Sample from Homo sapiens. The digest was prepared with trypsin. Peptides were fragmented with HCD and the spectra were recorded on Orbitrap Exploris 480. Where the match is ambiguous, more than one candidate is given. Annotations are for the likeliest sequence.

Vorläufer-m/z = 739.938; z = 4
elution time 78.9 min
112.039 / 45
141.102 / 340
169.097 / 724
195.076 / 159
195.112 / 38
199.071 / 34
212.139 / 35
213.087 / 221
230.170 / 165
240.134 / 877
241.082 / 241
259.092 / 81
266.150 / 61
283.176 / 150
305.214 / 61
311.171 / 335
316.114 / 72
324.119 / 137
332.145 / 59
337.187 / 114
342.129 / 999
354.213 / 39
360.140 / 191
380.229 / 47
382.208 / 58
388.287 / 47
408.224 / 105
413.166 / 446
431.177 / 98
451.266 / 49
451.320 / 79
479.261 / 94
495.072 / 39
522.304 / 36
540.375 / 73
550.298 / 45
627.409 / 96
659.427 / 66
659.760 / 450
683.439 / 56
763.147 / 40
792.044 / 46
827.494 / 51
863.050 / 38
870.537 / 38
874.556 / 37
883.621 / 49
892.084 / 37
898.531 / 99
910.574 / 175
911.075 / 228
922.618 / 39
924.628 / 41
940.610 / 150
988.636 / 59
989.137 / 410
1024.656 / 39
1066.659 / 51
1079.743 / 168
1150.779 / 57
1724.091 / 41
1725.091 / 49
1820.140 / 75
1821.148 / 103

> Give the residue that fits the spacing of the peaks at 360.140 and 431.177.
Subtraction gives 71.037, which matches the residue mass of alanine (A) (71.037).

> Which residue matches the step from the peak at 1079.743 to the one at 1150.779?
The peaks are 71.036 apart, matching alanine (A) with residue mass 71.037.

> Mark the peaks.
451.320	y1
883.621	y2
1079.743	y4
540.375	y4²⁺
1150.779	y5
792.044	y6²⁺
892.084	y8²⁺
940.610	y9²⁺
627.409	y9³⁺
989.137	y10²⁺
659.760	y10³⁺
1024.656	y11²⁺
683.439	y11³⁺
763.147	y14³⁺
259.092	b2
360.140	b3
431.177	b4
241.082	b2-H2O
342.129	b3-H2O
413.166	b4-H2O
332.145	a3
141.102	int. AP-CO
169.097	int. AP
195.112	int. PP
240.134	int. APA
266.150	int. APP
311.171	int. APAA
337.187	int. PAAP
408.224	int. PAAPA
479.261	int. PAAPAA
827.494	int. PPAEK(tmtpro)
898.531	int. PPAEK(tmtpro)A
305.214	cleaved tag

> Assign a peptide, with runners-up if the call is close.
(ac)-SETAPAAPAAAPPAEK(tmtpro)APVK(tmtpro)K(tmtpro)
Estimated confidence: confident, 99%